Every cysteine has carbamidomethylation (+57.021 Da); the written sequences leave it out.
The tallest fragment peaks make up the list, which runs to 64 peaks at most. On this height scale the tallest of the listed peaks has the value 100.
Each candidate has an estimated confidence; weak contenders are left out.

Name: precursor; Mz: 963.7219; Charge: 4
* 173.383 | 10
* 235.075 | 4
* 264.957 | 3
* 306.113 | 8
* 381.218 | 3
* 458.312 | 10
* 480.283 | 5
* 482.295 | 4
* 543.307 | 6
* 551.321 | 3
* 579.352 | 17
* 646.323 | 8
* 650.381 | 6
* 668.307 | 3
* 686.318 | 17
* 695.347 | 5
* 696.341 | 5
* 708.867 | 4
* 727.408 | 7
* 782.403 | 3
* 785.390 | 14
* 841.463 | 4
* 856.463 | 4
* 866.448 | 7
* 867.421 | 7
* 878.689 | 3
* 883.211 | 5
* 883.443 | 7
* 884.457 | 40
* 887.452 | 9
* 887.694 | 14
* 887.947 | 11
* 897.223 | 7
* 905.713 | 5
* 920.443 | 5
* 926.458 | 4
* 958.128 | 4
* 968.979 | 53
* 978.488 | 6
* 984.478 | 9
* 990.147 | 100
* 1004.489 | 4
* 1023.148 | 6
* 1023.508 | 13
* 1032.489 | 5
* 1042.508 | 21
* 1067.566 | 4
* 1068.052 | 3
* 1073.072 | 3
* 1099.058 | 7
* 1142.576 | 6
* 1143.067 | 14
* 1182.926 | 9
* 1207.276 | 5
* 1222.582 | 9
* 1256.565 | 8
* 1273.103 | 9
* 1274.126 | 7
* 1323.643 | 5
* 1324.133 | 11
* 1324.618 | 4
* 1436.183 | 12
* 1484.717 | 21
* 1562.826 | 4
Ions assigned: y4 (458.312); y7 +PGD (727.408); y8 +N (841.463); y16(2+) (920.443); y17(2+) +P (968.979); y17(3+) (646.323); y18(2+) +F (1042.508); y18(3+) (695.347); y19(2+) +L (1099.058); y20(2+) +S (1142.576); y21(2+) +C (1222.582); y22(2+) +T (1273.103); y23(2+) +T (1323.643); y25(2+) +PQ (1436.183); y26(2+) +P (1484.717); y26(3+) (990.147); y27(3+) +V (1023.148); y32(3+) (1182.926); y32(4+) (887.452); b2 +SM[Oxidation] (235.075); b3 +A (306.113); b7 (686.318); b8 +V (785.390); b9 +V (884.457); b27(3+) (1004.489); b7-H2O (668.307); b9-H2O (866.448); a9 (856.463); int. PPSV (381.218); int. PPSVV (480.283); int. PPSVVV (579.352)
Proposed peptide: SM[Oxidation]APPSVVVPPQTTCSLFPNYFHNSVHNPGDIGIR
Assignment confidence: high, 99%
Not ruled out: none
Modifications: oxidation on M2 | Molecular formula: C171H259N47O51S2 | Precursor mass error: +0.7 ppm | Backbone bonds with an ion: 17 of 34 | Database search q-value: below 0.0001 | Neutral mass: 3850.858 Da | Residues the ladder does not order: S1-M2, P4-V7, P11-Q12, N20-H27, P29-D31, I32-R35

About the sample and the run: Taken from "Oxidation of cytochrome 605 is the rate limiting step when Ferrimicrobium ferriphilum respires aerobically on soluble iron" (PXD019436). The biological material was derived from Ferrimicrobium acidiphilum DSM 19497. Sample conditions: strain: DSM 19497; material: cells. The protein sample was treated with trypsin for digestion. How were the spectra acquired? On Orbitrap Fusion, using HCD.